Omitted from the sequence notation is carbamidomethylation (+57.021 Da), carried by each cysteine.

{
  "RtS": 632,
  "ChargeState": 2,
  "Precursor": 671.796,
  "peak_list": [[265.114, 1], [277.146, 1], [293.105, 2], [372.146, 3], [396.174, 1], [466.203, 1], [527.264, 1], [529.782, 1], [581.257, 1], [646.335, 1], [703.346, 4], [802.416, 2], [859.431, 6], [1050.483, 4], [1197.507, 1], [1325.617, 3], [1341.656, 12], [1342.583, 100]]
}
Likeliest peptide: YEISDRDGMEK, 60%
Precursor neutral mass: 1341.577 Da
Identified fragments: 265.114: a2; 581.257: y10-H2O++; 1050.483: y9

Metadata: Digestion of the proteins employed trypsin.